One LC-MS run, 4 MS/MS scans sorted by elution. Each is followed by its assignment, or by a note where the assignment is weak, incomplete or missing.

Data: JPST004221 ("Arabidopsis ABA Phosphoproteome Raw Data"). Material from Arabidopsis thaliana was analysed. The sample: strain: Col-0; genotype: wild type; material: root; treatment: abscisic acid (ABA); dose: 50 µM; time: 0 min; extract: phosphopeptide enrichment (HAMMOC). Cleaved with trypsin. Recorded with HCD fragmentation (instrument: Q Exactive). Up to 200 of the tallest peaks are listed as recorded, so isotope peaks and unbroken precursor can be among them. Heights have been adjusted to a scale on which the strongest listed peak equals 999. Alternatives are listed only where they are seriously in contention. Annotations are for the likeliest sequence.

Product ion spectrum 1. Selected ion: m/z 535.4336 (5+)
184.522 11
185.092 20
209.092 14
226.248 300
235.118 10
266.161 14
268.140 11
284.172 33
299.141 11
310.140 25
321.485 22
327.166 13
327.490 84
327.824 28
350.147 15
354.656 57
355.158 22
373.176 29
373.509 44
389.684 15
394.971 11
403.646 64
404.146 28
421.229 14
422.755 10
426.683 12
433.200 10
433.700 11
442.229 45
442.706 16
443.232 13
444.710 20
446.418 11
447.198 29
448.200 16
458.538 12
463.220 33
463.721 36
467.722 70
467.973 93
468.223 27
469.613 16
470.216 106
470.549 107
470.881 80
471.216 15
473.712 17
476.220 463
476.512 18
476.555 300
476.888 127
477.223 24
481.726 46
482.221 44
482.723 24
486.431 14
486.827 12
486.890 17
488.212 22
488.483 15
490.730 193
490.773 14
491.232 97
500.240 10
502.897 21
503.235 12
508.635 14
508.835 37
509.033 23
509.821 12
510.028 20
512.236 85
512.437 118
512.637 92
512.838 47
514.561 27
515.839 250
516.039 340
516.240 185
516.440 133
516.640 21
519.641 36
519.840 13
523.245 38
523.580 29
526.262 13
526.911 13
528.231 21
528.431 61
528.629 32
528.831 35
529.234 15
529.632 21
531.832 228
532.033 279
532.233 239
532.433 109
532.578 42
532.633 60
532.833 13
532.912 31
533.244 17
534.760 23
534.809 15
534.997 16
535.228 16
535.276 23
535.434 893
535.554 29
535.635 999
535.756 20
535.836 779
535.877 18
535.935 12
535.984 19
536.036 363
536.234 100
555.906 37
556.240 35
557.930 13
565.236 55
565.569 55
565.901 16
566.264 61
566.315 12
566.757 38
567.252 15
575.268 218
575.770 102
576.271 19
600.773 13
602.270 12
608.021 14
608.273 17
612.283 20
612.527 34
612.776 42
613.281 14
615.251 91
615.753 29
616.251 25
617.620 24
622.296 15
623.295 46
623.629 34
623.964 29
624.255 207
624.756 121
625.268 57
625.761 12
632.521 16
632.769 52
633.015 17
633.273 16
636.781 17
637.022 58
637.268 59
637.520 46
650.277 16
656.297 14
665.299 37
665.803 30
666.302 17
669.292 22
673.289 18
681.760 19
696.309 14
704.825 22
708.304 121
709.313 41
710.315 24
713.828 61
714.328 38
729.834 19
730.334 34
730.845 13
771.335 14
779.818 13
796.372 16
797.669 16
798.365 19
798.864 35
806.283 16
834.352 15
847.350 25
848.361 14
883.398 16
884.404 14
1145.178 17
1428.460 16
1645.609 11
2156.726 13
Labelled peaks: 284.172: y2 +HK; 421.229: y3 +H; 268.140: y4 2+ +N; 796.372: y7 +SSS; 883.398: y8 +S; 490.730: y9 2+ +P; 327.490: y9 3+; 373.176: y10 3+ +H; 665.299: y12 2+ +PD; 713.828: y13 2+ +P; 476.220: y13 3+; 771.335: y14 2+ +D; 514.561: y14 3+; 623.295: y17 3+ +PTK; 488.212: b4; 625.268: b5 +H; 209.092: b5 3+; 806.283: b6 +T[+79.9663]; 403.646: b6 2+; 624.255: b10 2+; 847.350: b14 2+; 565.236: b14 3+; 266.161: y2-H2O; 389.684: y7-H2O 2+; 433.200: y8-H2O 2+; 481.726: y9-H2O 2+; 482.221: y9-NH3 2+; 656.297: y12-H2O 2+; 704.825: y13-H2O 2+; 708.304: b6-H3PO4; 354.656: b6-H3PO4 2+; 575.268: b10-H3PO4 2+; 615.251: b10-H2O 2+; 729.834: b13-H3PO4 2+; 798.365: b14-H3PO4 2+; 515.839: prec-H3PO4 5+; 531.832: prec-H2O 5+; 532.033: prec-NH3 5+; 535.434: prec 5+; 185.092: PS internal; 235.118: HP internal; 310.140: DPP internal; 350.147: PDH internal; 442.229: PTKD internal; 447.198: PPDH internal; 327.824: y9 3+ 13C; 355.158: b6-H3PO4 2+ 13C; 404.146: b6 2+ 13C; 433.700: y8-H2O 2+ 13C; 443.232: PTKD internal 13C; 448.200: PPDH internal 13C; 476.555: y13 3+ 13C; 476.888: y13 3+ 13C2; 477.223: y13 3+ 13C3; 482.723: y9-NH3 2+ 13C; 491.232: y9 2+ 13C; 516.039: prec-H3PO4 5+ 13C; 516.240: prec-H3PO4 5+ 13C2; 516.440: prec-H3PO4 5+ 13C3; 532.233: prec-NH3 5+ 13C; 532.433: prec-NH3 5+ 13C2; 532.633: prec-NH3 5+ 13C3; 535.635: prec 5+ 13C; 535.836: prec 5+ 13C2; 565.569: b14 3+ 13C; 565.901: b14 3+ 13C2; 575.770: b10-H3PO4 2+ 13C; 576.271: b10-H3PO4 2+ 13C2; 615.753: b10-H2O 2+ 13C; 616.251: b10-H2O 2+ 13C2; 623.629: y17 3+ 13C; 623.964: y17 3+ 13C2; 624.756: b10 2+ 13C; 665.803: y12 2+ 13C; 666.302: y12 2+ 13C2; 709.313: b6-H3PO4 13C; 710.315: b6-H3PO4 13C2; 714.328: y13 2+ 13C; 730.334: b13-H3PO4 2+ 13C; 798.864: b14-H3PO4 2+ 13C; 884.404: y8 13C
Possible peptides:
1. [+42.0106]-SSDRHT[+79.9663]PTKDPPDHPSSSSNHHK (high)
Share of listed intensity explained: 69% | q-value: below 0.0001 | Observed mass: 2672.132 Da | Residues the ladder does not order: S1-R4, P7-K9, P12-D13, H22-K23

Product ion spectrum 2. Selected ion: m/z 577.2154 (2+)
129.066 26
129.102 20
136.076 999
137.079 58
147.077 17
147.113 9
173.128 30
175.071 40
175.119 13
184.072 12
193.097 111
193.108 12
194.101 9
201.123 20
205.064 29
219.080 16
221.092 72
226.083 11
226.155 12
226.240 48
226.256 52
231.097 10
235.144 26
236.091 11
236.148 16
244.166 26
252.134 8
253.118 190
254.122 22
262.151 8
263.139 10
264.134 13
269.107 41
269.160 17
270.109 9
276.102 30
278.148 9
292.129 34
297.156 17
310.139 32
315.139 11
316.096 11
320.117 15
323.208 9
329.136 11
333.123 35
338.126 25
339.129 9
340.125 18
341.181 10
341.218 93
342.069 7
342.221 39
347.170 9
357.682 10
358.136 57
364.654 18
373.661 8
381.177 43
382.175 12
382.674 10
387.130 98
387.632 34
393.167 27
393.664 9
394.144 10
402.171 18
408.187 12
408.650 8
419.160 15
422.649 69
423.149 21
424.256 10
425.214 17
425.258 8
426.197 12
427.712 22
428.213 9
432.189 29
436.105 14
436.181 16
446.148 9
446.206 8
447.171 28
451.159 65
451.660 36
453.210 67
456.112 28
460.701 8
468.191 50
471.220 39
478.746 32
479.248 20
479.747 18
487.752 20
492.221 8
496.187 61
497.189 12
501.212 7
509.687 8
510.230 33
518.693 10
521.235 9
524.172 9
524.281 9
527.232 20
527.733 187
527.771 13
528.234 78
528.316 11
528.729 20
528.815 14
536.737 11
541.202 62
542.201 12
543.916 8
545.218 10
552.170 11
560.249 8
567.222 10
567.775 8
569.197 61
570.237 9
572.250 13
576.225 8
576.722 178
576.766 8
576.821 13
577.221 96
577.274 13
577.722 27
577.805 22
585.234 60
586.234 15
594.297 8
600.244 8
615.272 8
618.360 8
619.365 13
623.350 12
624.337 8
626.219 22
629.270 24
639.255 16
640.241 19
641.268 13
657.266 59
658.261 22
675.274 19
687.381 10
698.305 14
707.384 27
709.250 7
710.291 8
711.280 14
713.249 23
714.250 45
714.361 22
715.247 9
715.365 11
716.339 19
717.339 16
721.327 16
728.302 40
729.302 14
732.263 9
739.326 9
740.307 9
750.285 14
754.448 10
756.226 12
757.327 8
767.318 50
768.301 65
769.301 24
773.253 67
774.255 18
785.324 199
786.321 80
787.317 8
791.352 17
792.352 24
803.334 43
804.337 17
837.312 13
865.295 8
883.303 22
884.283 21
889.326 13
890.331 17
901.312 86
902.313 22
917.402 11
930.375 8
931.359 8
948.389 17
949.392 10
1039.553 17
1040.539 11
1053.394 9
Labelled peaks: 253.118: y2 +YA; 310.139: y3 +G; 381.177: y4 +A; 585.234: y6 +GM[+15.9949]; 175.071: b2 +SS; 342.069: b3 +S[+79.9663]; 456.112: b4 +N; 569.197: b5 +I; 626.219: b6 +G; 773.253: b7 +M[+15.9949]; 901.312: b9 +AG; 292.129: y3-H2O; 521.235: y6-CH4SO; 358.136: b4-H3PO4; 471.220: b5-H3PO4; 552.170: b5-NH3; 675.274: b7-H3PO4; 709.250: b7-CH4SO; 756.226: b7-NH3; 803.334: b9-H3PO4; 837.312: b9-CH4SO; 883.303: b9-H2O; 884.283: b9-NH3; 147.077: a2; 541.202: a5; 545.218: prec-CH4SO 2+; 129.066: AG internal; 193.097: GY-CO internal; 205.064: GM[+15.9949] internal; 219.080: M[+15.9949]A internal; 221.092: GY internal; 276.102: GM[+15.9949]A internal; 333.123: GM[+15.9949]AG internal; 432.189: NIGM[+15.9949] internal; 136.076: Y immonium; 137.079: Y immonium 13C; 194.101: GY-CO internal 13C; 254.122: y2 13C; 542.201: a5 13C; 586.234: y6 13C; 774.255: b7 13C; 804.337: b9-H3PO4 13C; 902.313: b9 13C
Possible peptides:
1. SSS[+79.9663]NIGM[+15.9949]AGYA (medium)
2. S[+79.9663]SSNIGM[+15.9949]AGYA (very low)
3. SS[+79.9663]SNIGM[+15.9949]AGYA (very low)
Observed mass: 1152.416 Da

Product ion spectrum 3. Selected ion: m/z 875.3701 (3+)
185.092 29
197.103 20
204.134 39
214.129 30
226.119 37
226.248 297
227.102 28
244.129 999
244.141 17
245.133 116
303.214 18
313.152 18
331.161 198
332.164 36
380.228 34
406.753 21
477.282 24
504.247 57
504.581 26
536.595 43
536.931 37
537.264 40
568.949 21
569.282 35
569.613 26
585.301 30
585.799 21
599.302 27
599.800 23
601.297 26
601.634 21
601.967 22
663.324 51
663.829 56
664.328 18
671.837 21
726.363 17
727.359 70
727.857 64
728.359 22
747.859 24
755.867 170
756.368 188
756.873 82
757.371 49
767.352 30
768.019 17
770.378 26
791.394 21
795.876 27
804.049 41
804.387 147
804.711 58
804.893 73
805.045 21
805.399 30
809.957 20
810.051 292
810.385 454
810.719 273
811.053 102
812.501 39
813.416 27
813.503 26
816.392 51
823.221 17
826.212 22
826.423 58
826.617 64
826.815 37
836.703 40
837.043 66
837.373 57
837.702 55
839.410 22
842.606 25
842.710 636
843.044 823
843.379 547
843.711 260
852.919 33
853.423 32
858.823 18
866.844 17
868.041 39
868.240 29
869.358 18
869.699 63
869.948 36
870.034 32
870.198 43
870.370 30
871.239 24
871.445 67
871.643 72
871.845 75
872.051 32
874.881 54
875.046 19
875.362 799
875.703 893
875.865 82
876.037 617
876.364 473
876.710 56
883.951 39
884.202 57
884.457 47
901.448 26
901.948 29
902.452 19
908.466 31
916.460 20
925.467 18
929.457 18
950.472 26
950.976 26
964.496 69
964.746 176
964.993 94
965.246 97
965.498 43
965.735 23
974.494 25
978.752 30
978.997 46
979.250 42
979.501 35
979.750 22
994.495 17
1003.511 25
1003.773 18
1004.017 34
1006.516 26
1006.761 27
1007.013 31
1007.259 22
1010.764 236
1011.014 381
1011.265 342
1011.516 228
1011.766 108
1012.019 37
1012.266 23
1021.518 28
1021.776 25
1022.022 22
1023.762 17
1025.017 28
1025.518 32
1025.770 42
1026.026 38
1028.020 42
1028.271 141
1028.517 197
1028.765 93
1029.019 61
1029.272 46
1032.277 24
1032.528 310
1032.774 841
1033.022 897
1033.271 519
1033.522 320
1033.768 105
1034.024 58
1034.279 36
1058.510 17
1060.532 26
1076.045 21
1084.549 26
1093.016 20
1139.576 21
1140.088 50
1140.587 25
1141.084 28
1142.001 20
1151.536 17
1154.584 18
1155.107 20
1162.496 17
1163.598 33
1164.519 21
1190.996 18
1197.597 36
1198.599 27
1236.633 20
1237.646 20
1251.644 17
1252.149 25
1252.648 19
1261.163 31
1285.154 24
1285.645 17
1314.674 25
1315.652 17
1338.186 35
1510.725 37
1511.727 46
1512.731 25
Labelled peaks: 204.134: y2 +GK; 812.501: y7; 406.753: y7 2+; 726.363: y12 2+; 1190.996: y19 2+; 244.129: b2 +KD; 804.387: y14-H3PO4 2+; 929.457: y16-H3PO4 2+; 1058.510: y18-H3PO4 2+; 1142.001: y19-H3PO4 2+; 226.119: b2-H2O; 227.102: b2-NH3; 313.152: b3-H3PO4; 842.710: prec-H3PO4 3+; 869.358: prec-H2O 3+; 869.699: prec-NH3 3+; 245.133: b2 13C; 804.893: y14-H3PO4 2+ 13C; 805.399: y14-H3PO4 2+ 13C2; 813.503: y7 13C; 843.044: prec-H3PO4 3+ 13C; 843.379: prec-H3PO4 3+ 13C2; 843.711: prec-H3PO4 3+ 13C3; 870.034: prec-NH3 3+ 13C; 870.370: prec-NH3 3+ 13C2
Possible peptides:
1. KDS[+79.9663]EEHLS[+79.9663]SHEEEDERPLIGK (low)
2. KDS[+79.9663]EEHLSS[+79.9663]HEEEDERPLIGK (low)
Observed mass: 2623.088 Da

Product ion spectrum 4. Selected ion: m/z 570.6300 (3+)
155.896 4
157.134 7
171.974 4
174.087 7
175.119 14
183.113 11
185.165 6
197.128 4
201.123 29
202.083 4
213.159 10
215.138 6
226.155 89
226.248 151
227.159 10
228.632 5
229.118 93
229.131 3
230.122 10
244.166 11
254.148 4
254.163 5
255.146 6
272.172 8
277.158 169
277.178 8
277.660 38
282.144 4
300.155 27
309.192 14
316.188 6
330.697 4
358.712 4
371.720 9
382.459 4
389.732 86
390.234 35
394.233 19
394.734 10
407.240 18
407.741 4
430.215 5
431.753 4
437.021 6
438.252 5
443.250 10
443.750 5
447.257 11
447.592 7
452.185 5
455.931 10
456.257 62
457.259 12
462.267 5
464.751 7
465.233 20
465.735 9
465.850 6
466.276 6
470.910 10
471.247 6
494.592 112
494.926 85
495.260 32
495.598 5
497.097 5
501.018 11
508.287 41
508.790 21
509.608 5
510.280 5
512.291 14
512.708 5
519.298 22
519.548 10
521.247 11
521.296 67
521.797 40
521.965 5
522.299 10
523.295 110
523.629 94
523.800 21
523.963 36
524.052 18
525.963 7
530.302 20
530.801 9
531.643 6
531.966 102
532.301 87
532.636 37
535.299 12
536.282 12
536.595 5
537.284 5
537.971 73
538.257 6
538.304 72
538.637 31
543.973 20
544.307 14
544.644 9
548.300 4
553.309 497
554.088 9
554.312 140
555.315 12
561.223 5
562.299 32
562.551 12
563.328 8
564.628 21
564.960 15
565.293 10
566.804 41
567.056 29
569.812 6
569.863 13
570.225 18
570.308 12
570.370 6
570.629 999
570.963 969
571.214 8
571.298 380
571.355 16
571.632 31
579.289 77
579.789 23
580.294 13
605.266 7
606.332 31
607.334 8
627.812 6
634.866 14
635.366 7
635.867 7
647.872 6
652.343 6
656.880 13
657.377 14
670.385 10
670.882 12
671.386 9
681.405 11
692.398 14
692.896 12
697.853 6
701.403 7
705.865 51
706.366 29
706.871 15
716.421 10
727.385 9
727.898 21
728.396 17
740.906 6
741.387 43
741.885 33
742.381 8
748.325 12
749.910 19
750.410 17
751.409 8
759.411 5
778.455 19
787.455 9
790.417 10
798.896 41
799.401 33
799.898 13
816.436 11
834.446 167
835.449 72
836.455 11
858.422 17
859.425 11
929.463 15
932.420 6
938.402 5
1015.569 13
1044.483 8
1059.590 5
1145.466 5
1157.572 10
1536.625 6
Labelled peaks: 175.119: y1 +R; 272.172: y2 +P; 456.257: y4 +PS; 228.632: y4 2+; 681.405: y6 +KP; 778.455: y7 +P; 389.732: y7 2+; 705.865: y12 2+; 470.910: y12 3+; 741.387: y13 2+ +A; 494.592: y13 3+; 798.896: y14 2+ +D; 229.118: b2 +LD; 300.155: b3 +A; 553.309: b5 +PR; 277.158: b5 2+; 932.420: b8 +PTT[+79.9663]; 1157.572: b10 +PK; 579.289: b10 2+; 627.812: b11 2+ +P; 254.163: y2-H2O; 255.146: y2-NH3; 656.880: y12-H3PO4 2+; 692.398: y13-H3PO4 2+; 749.910: y14-H3PO4 2+; 282.144: b3-H2O; 535.299: b5-H2O; 536.282: b5-NH3; 834.446: b8-H3PO4; 1059.590: b10-H3PO4; 530.302: b10-H3PO4 2+; 201.123: a2; 537.971: prec-H3PO4 3+; 564.628: prec-H2O 3+; 570.629: prec 3+; 226.155: PK internal; 605.266: PTT[+79.9663]PK internal; 227.159: PK internal 13C; 229.131: y4 2+ 13C; 230.122: b2 13C; 277.660: b5 2+ 13C; 390.234: y7 2+ 13C; 457.259: y4 13C; 471.247: y12 3+ 13C; 494.926: y13 3+ 13C; 495.260: y13 3+ 13C2; 495.598: y13 3+ 13C3; 530.801: b10-H3PO4 2+ 13C; 537.284: b5-NH3 13C; 538.304: prec-H3PO4 3+ 13C; 538.637: prec-H3PO4 3+ 13C2; 554.312: b5 13C; 555.315: b5 13C2; 564.960: prec-H2O 3+ 13C; 565.293: prec-H2O 3+ 13C2; 570.963: prec 3+ 13C; 571.298: prec 3+ 13C2; 571.632: prec 3+ 13C3; 579.789: b10 2+ 13C; 580.294: b10 2+ 13C2; 657.377: y12-H3PO4 2+ 13C; 692.896: y13-H3PO4 2+ 13C; 706.366: y12 2+ 13C; 706.871: y12 2+ 13C2; 741.885: y13 2+ 13C; 742.381: y13 2+ 13C2; 750.410: y14-H3PO4 2+ 13C; 799.401: y14 2+ 13C; 799.898: y14 2+ 13C2; 835.449: b8-H3PO4 13C; 836.455: b8-H3PO4 13C2
Possible peptides:
1. LDAPRPTT[+79.9663]PKPPSPR (low)
2. LDAPRPT[+79.9663]TPKPPSPR (very low)
Observed mass: 1708.868 Da